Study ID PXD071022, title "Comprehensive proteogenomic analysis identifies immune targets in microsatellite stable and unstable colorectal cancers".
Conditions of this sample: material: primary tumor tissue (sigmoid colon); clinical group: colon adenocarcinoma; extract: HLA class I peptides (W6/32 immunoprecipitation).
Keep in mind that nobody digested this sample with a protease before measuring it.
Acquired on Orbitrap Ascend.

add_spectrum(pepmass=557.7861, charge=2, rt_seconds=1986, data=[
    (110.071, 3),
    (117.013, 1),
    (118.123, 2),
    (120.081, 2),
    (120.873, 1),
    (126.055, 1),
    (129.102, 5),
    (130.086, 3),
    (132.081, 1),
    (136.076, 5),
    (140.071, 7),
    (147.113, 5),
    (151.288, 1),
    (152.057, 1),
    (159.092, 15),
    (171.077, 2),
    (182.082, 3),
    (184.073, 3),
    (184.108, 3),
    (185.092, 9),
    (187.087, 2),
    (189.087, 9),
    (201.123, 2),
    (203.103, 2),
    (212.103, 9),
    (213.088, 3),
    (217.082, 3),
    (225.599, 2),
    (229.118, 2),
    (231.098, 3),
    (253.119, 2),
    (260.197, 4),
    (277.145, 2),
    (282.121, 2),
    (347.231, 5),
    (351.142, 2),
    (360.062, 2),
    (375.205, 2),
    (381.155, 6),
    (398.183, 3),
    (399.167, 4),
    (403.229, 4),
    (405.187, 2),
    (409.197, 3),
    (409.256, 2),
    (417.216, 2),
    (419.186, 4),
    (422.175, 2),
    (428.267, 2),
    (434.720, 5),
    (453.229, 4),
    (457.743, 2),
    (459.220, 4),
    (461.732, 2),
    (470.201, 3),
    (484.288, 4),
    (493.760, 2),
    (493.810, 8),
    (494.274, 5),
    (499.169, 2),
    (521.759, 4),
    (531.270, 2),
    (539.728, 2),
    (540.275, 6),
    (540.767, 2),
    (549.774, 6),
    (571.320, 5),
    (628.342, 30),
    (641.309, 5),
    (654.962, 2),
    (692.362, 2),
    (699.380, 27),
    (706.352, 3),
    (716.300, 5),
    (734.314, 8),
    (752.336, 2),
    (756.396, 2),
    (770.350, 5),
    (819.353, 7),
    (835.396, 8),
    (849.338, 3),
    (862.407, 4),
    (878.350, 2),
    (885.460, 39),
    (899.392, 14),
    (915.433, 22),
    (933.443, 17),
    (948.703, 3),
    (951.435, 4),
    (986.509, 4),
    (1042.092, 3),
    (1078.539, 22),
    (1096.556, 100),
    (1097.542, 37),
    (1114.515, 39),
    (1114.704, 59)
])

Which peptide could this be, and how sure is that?
QTWAGSHSLK - 0.99

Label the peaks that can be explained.
immonium H = 110.07, y1-18 = 129.10, y1-17 = 130.09, y1 = 147.11, immonium W = 159.09, b2-18 = 212.10, b2-17 = 213.09, y2 = 260.20, GSH internal = 282.12, y3 = 347.23, b3-18 = 398.18, b3-17 = 399.17, b8-18^2 = 419.19, y8-17^2 = 434.72, b4-17 = 470.20, y4 = 484.29, y9^2 = 493.76, y5 = 571.32, y6 = 628.34, y7 = 699.38, y8 = 885.46, b9-17 = 951.44, y9 = 986.51
Apparently also in the isolation window: SEEEM[Oxidation]ARTF [z=2] - b2 = 217.08, y4 = 494.27, y5 = 641.31, y6 = 770.35, b7 = 849.34, y7 = 899.39